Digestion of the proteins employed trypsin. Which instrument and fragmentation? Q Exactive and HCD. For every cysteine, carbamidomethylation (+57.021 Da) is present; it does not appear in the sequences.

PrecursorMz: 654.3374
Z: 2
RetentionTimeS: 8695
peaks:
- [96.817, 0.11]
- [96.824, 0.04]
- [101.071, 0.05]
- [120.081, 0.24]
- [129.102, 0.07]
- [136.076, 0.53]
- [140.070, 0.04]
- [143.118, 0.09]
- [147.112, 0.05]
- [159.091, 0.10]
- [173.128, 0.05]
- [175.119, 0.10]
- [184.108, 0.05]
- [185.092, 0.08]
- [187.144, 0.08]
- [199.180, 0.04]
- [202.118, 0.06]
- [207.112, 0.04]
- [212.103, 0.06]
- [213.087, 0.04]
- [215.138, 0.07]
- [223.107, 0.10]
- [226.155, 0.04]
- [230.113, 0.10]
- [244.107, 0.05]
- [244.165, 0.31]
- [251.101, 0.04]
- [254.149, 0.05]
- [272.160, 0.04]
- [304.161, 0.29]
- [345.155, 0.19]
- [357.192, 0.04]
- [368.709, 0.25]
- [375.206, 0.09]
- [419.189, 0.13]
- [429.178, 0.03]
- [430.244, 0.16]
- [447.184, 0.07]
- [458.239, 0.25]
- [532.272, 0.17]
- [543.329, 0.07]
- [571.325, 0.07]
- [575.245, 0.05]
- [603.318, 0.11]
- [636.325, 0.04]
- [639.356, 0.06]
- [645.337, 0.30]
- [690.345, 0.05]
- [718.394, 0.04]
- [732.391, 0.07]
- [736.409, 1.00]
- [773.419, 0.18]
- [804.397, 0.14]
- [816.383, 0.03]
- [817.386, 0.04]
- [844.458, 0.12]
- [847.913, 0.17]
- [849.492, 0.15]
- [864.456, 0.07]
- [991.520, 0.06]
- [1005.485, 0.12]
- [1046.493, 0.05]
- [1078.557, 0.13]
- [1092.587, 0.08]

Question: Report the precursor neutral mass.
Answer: Take the m/z, subtract 1.00728, multiply what remains by 2, and you get 1306.660 Da.

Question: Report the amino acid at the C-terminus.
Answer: K (lysine).

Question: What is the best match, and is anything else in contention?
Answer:
  QTSFAGIEVMPK (99%)

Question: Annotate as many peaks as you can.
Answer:
m/z 101.071: a1
m/z 120.081: imm. F
m/z 129.102: y1-H2O
m/z 147.112: y1
m/z 202.118: a2
m/z 212.103: b2-H2O
m/z 213.087: b2-NH3
m/z 226.155: y2-H2O
m/z 230.113: b2
m/z 244.165: y2
m/z 357.192: y3-H2O
m/z 375.206: y3
m/z 447.184: b4-NH3
m/z 575.245: b6-NH3
m/z 603.318: y5
m/z 645.337: precursor-H2O++
m/z 773.419: y7
m/z 816.383: b8-H2O
m/z 844.458: y8
m/z 991.520: y9
m/z 1046.493: b10-H2O
m/z 1078.557: y10

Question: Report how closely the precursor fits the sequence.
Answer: A theoretical m/z of 654.3368 puts the error at +0.9 ppm.

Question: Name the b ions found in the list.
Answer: b2.